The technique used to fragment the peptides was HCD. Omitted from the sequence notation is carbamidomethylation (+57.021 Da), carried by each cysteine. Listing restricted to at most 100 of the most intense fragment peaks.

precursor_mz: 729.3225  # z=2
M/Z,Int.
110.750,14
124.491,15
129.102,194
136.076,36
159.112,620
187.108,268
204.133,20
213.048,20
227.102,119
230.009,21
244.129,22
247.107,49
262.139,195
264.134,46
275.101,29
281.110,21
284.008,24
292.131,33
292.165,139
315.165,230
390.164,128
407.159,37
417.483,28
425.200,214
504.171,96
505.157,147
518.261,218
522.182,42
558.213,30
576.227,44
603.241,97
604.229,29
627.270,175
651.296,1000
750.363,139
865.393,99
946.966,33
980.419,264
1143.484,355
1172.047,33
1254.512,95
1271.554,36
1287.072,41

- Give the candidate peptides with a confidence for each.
  SVQYDDVPEYKD (99%)

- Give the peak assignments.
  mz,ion
651.30,y5
159.11,a2
1143.48,y9
187.11,b2
980.42,y8
315.17,b3
518.26,int PEYK
425.20,y3
262.14,y2
627.27,y10-H2O(2+)
292.17,int YK
750.36,y6
390.16,int PEY
227.10,int PE
865.39,y7
1254.51,y10-NH3
264.13,int QY-CO
576.23,b5-NH3
522.18,int QYDD
407.16,int QYD
136.08,imm Y
1271.55,y10
292.13,int QY
244.13,y2-H2O

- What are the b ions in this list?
  b2 and b3.

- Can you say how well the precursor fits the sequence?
  theoretical_mz=729.3252; error=-3.7 ppm.